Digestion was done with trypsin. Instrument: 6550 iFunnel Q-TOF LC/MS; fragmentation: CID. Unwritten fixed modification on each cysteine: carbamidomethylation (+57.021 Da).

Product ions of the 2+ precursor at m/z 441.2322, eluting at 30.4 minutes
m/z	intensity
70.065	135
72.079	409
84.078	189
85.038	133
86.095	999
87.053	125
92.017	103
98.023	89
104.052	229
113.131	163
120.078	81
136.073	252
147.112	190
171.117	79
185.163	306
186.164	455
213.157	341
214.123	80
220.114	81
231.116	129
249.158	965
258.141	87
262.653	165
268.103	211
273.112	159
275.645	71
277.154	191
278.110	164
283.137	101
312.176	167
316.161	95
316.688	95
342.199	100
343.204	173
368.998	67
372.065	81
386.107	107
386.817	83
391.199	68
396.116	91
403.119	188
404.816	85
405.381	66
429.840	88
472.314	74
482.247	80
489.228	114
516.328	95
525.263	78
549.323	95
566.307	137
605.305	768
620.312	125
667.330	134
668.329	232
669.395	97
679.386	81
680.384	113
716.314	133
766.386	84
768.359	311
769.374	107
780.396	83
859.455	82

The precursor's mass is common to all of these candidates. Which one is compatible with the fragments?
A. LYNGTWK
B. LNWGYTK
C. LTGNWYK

LYNGTWK (A). Matching b and y ions: 5 for A, 2 for B and 3 for C.

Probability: 0.90
Peak identities:
86.095: Imm-L/I
249.158: a2
605.305: y5
768.359: y6
136.073: Imm-Y
277.154: b2
147.112: y1
316.161: y2-17
391.199: b3